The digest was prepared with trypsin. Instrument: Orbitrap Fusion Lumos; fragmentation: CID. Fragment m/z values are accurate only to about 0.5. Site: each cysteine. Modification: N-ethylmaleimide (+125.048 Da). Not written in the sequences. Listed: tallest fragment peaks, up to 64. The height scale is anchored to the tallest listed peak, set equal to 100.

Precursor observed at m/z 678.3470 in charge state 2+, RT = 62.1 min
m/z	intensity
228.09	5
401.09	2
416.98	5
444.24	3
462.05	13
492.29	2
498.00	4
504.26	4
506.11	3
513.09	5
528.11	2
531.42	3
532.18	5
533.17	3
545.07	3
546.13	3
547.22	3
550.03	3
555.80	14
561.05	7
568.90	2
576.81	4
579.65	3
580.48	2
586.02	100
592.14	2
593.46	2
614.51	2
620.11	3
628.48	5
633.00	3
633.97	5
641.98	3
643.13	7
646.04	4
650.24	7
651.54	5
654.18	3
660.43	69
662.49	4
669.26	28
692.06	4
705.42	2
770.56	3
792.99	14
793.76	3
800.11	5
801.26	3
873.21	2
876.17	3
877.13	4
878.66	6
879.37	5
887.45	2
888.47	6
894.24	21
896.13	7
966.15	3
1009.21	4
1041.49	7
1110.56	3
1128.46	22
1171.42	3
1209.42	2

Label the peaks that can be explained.
p-H2O(2+): 669.26
y10: 1128.46
y8 or b8: 894.24
y7: 792.99
y10-H2O(2+): 555.80
y4 or b4: 462.05
y5: 561.05
y9: 1041.49
b2: 228.09
y6: 692.06
b9: 1009.21
b6-H2O: 646.04
b5-H2O: 545.07
b11: 1209.42

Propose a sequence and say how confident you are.
LNSFTTMVDVTK
Match confidence: 99%